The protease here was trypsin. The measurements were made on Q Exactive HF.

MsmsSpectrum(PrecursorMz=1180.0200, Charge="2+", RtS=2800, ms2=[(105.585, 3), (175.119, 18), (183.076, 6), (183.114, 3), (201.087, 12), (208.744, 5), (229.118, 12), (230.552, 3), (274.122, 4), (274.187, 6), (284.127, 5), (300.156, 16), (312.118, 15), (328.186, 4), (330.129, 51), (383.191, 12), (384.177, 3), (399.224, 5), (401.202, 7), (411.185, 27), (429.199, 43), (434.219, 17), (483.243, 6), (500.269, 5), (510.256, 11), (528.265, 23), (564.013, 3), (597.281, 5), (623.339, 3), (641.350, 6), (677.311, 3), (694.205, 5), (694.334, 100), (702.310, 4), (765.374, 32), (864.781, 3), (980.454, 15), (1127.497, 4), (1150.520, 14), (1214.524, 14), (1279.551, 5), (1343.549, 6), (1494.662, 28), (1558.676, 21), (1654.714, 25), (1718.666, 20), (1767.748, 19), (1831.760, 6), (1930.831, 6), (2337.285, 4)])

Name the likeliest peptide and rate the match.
{"EAEVVLC[+57.0215]GGTESM[+15.9949]SQAPYC[+57.0215]VR": 0.99}

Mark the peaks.
175.119: y_1; 183.076: b_2-H2O; 201.087: b_2; 229.118: int(EV); 274.122: int(LC[+57.0215]); 274.187: y_2; 300.156: int(AEV); 312.118: b_3-H2O; 328.186: int(EVV); 330.129: b_3; 399.224: int(AEVV); 401.202: a_4; 411.185: b_4-H2O; 429.199: b_4; 434.219: y_3; 500.269: a_5; 510.256: b_5-H2O; 528.265: b_5; 597.281: y_4; 623.339: b_6-H2O; 641.350: b_6; 677.311: y_5-NH3; 694.334: y_5; 765.374: y_6; 980.454: y_8; 1127.497: y_9; 1214.524: y_10; 1494.662: y_14-CH4SO; 1558.676: y_14; 1831.760: y_16; 1930.831: y_17

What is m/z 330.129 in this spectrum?
mz=330.129; ion=b_3; description=the first 3 residues (EAE), charge 1+